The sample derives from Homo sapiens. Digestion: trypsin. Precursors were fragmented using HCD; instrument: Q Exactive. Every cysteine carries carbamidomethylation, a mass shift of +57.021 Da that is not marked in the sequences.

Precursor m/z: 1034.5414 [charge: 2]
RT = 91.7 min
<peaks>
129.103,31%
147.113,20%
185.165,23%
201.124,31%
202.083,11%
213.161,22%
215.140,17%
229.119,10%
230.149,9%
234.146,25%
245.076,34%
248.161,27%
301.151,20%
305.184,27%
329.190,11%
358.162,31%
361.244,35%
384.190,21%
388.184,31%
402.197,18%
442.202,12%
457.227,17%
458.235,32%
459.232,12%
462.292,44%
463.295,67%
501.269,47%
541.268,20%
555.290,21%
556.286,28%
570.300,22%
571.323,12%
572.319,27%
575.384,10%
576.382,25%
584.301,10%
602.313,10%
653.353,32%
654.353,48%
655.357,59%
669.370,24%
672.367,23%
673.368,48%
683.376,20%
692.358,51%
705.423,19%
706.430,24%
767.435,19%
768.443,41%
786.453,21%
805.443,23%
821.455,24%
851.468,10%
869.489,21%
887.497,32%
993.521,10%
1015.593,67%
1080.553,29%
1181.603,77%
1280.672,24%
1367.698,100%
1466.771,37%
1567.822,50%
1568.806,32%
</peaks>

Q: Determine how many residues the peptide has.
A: Number of residues: 21.

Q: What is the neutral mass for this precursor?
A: 2067.068 Da, found by subtracting 1.00728 from the m/z and multiplying the difference by 2.

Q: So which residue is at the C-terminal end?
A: Lysine, i.e. K.

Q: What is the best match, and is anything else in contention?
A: LSSNVTVSVTSSTISSNVASK (confidence 0.99)

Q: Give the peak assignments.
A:
y14	1367.70
y12	1181.60
y7	692.36
y16	1567.82
b5	501.27
y15	1466.77
b2	201.12
y1-H2O	129.10
internal SSNV	388.18
y11	1080.55
y3	305.18
y2	234.15
y13	1280.67
y8	805.44
b4-H2O	384.19
b7-H2O	683.38
internal SNV	301.15
y1	147.11
b4	402.20
y10	993.52
b6-H2O	584.30
b6	602.31

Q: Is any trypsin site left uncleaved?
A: No, none.

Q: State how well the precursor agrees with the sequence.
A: The theoretical value, m/z 1034.5420, yields a relative error of -0.6 ppm.

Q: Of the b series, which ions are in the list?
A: b2, b4, b5 and b6.

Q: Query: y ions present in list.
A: y1, y2, y3, y7, y8, y10, y11, y12, y13, y14, y15 and y16.